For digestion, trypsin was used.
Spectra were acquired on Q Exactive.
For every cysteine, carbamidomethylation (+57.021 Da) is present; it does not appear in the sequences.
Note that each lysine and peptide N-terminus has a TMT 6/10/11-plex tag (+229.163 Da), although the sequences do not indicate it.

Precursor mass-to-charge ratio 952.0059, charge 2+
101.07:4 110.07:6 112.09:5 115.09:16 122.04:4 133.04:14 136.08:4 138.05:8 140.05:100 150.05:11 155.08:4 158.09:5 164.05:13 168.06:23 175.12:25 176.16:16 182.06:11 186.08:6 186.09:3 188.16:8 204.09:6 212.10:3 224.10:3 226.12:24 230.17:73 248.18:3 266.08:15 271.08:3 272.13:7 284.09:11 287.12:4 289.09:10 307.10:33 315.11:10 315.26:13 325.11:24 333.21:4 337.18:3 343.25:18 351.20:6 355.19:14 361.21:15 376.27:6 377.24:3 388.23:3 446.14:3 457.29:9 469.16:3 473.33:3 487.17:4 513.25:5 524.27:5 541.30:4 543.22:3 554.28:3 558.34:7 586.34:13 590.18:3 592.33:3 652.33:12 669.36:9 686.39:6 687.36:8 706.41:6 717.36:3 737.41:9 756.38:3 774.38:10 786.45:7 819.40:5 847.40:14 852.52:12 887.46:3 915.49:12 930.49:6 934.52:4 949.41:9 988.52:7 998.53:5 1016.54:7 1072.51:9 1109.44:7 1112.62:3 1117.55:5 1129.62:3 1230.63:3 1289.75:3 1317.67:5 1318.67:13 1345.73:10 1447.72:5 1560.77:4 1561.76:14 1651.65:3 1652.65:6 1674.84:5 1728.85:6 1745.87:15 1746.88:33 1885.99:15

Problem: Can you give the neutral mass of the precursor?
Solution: 1901.997 Da, calculated as (m/z − 1.00728) × 2.

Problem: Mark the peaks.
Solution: 230.17: whole tag; 175.12: y1; 343.25: b1; 315.26: a1; 586.34: b3; 915.49: b6; 774.38: y8; 457.29: b2; 988.52: y10; 558.34: a3; 1016.54: b7; 786.45: b5; 272.13: y2-NH3; 158.09: y1-NH3; 998.53: b7-H2O; 1317.67: y13; 1117.55: y11; 112.09: R-NH3 immonium; 1560.77: y15; 101.07: Q immonium; 887.46: y9; 1129.62: b8; 388.23: y3; 717.36: y7; 1230.63: y12

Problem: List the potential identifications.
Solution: LNESLETIGGSGQVNR (0.99)

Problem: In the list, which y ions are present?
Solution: y1, y3, y7, y8, y9, y10, y11, y12, y13 and y15.

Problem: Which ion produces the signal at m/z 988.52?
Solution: m/z 988.52 is identified as y10, representing the last 10 residues (TIGGSGQVNR), charge 1+.

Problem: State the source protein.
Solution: Glucose-6-phosphate 1-dehydrogenase (NEMVEDRAFT_v1g246951, A7SRK6), residues 54 to 69.